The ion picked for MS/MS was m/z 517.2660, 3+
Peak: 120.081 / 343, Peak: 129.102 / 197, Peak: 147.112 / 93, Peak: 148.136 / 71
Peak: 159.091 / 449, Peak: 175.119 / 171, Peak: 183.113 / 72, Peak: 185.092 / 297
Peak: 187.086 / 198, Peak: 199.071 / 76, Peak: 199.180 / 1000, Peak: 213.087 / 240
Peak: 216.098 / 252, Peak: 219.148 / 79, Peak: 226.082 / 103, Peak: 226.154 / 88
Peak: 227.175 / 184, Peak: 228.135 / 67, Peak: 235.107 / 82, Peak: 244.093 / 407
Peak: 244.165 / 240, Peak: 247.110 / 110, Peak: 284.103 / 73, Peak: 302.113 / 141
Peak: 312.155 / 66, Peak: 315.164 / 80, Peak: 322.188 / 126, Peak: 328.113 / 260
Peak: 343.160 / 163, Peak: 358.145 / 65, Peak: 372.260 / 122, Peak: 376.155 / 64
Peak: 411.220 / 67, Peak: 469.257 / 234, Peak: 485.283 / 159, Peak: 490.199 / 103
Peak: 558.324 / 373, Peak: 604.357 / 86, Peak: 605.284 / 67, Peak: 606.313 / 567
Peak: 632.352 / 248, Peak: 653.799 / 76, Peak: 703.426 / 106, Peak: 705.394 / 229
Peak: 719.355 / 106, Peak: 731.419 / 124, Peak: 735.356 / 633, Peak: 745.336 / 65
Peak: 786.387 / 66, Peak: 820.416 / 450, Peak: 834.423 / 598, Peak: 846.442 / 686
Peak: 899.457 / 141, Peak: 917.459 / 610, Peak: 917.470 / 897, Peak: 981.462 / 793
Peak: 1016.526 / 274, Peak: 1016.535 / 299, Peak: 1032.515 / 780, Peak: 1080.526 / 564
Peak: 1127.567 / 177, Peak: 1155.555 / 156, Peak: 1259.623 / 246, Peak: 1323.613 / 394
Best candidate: LLNEVM[+15.9949]VEHFFR [firm]
Theoretical neutral mass: 1548.7759 Da
Precursor mass error: +0.2 ppm
Bonds covered: 10 of 11
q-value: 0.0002
Precursor neutral mass: 1548.776 Da
Peaks accounted for: 120.081 imm. F; 175.119 y1; 199.180 a2; 227.175 b2; 322.188 y2; 343.160 int NEV; 358.145 int EVM[+15.9949]-H2O; 376.155 int EVM[+15.9949]; 469.257 y3; 490.199 int NEVM[+15.9949]; 605.284 y9(2+); 606.313 y4; 653.799 y10-NH3(2+); 735.356 y5; 834.423 y6; 917.459 y7-CH4SO; 981.462 y7; 1016.526 y8-CH4SO; 1080.526 y8; 1259.623 y10-CH4SO; 1323.613 y10

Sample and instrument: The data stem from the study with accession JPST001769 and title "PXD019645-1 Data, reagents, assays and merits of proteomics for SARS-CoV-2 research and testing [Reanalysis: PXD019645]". Proteolysis was carried out with trypsin. Run on Orbitrap Fusion Lumos.